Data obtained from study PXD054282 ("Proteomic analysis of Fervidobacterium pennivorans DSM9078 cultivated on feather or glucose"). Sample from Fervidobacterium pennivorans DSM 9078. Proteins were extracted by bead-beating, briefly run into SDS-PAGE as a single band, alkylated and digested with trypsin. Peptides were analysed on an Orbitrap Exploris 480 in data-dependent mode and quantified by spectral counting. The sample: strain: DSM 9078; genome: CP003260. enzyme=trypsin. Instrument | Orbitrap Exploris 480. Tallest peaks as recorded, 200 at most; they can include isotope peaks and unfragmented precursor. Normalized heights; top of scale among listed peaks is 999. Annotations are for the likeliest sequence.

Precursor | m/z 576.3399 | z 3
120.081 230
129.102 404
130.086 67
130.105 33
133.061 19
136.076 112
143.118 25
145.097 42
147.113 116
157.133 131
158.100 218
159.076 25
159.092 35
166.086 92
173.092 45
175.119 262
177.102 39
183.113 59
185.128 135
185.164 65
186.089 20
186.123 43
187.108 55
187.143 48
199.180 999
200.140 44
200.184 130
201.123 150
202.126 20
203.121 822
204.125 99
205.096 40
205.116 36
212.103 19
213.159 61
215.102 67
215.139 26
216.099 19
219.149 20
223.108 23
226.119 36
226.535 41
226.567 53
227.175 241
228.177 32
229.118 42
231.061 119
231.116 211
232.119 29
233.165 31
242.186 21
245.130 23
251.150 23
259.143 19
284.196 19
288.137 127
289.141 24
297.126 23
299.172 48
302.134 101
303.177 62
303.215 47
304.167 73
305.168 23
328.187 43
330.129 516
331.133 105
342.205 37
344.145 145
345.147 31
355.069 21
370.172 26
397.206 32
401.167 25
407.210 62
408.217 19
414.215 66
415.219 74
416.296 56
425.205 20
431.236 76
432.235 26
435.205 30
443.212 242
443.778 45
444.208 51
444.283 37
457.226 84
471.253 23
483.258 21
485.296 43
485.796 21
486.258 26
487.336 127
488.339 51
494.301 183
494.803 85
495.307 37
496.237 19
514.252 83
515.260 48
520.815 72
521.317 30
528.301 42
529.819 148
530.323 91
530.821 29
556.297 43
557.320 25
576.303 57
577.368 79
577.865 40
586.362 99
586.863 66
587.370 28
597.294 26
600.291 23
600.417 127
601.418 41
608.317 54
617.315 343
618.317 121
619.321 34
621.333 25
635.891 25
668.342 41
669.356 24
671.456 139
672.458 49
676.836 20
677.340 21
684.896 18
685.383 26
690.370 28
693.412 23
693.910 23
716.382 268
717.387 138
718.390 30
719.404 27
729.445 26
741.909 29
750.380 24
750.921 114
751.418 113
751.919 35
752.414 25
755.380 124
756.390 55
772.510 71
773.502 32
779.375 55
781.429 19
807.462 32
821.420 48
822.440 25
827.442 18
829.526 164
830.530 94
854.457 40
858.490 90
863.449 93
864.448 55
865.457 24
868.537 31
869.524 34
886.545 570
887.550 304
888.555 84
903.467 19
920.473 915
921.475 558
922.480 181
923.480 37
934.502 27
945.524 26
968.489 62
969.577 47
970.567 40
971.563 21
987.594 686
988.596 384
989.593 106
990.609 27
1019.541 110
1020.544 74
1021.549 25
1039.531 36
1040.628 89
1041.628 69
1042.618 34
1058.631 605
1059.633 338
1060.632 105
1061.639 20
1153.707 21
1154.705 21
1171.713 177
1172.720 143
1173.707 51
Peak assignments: 175.119 y1 +R; 303.215 y2 +K; 416.296 y3 +L; 487.336 y4 +A; 600.417 y5 +L; 671.456 y6 +A; 772.510 y7 +T; 829.526 y8 +G; 886.545 y9 +G; 443.778 y9++; 987.594 y10 +T; 494.301 y10++; 1058.631 y11 +A; 529.819 y11++; 1171.713 y12 +L; 586.362 y12++; 635.891 y13++ +V; 693.412 y14++ +D; 750.921 y15++ +D; 807.462 y16++ +I; 227.175 b2 +II; 342.205 b3 +D; 457.226 b4 +D; 556.297 b5 +V; 200.140 y3-NH3++; 868.537 y9-H2O; 869.524 y9-NH3; 969.577 y10-H2O; 970.567 y10-NH3; 485.296 y10-H2O++; 1040.628 y11-H2O; 520.815 y11-H2O++; 1153.707 y12-H2O; 684.896 y14-NH3++; 741.909 y15-H2O++; 199.180 a2; 528.301 a5; 145.097 int(AT-CO); 157.133 int(LA-CO); 159.076 int(TG); 173.092 int(AT); 185.128 int(LA); 185.164 int(VL-CO); 187.108 int(DV-CO); 201.123 int(ID-CO); 213.159 int(VL); 215.102 int(DV); 216.099 int(TGG); 229.118 int(ID); 231.061 int(DD); 242.186 int(LK); 284.196 int(VLA); 328.187 int(DVL); 330.129 int(DDV); 344.145 int(IDD); 443.212 int(IDDV); 200.184 a2 iso1; 202.126 int(ID-CO) iso1; 228.177 b2 iso1; 331.133 int(DDV) iso1; 345.147 int(IDD) iso1; 444.283 y9++ iso1; 485.796 y10-H2O++ iso1; 488.339 y4 iso1; 494.803 y10++ iso1; 495.307 y10++ iso2; 521.317 y11-H2O++ iso1; 530.323 y11++ iso1; 530.821 y11++ iso2; 586.863 y12++ iso1; 587.370 y12++ iso2; 601.418 y5 iso1; 672.458 y6 iso1; 693.910 y14++ iso1; 751.418 y15++ iso1; 751.919 y15++ iso2; 752.414 y15++ iso3; 830.530 y8 iso1; 887.550 y9 iso1; 888.555 y9 iso2; 971.563 y10-NH3 iso1; 988.596 y10 iso1; 989.593 y10 iso2; 1041.628 y11-H2O iso1; 1059.633 y11 iso1; 1060.632 y11 iso2; 1061.639 y11 iso3; 1154.705 y12-H2O iso1; 1172.720 y12 iso1
Top hit: IIDDVLATGGTALALKR, secure
Elemental formula: C76H135N21O24 | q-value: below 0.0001 | From protein: Adenine phosphoribosyltransferase (apt, H9UDI3) | Organism: Fervidobacterium pennivorans | Neutral mass: 1725.998 Da | Peptide ends: one end was not made by the enzyme | Residues the ladder does not order: none